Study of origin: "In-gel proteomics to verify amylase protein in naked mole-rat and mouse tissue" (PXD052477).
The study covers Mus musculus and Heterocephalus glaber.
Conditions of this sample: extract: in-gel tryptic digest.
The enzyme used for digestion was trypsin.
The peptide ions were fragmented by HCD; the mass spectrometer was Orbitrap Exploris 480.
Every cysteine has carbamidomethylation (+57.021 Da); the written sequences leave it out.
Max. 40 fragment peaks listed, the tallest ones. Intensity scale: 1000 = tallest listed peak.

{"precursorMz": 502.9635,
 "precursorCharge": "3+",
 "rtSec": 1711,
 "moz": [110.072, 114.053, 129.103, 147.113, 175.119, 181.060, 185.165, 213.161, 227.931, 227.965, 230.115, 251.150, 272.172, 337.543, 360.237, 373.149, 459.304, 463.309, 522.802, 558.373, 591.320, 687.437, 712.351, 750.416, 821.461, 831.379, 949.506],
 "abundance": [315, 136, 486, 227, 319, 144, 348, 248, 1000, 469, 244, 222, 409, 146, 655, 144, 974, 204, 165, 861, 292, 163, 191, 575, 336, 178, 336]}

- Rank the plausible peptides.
  VLLHTDAAQVVGKR [0.99]

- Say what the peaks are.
  110.072 imm. H, 175.119 y1, 185.165 a2, 213.161 b2, 251.150 int. LH, 360.237 y3, 459.304 y4, 463.309 b4, 522.802 y10++, 558.373 y5, 591.320 y11++, 750.416 b7, 821.461 b8, 949.506 b9

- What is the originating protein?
  Selenocysteine lyase (GW7_08774, G5BHH1, Heterocephalus glaber), residues 288 to 301; number of other genes with the same peptide: 1.

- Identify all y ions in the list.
  y1, y3, y4, y5, y10 and y11.

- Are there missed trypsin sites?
  1 altogether: after K13.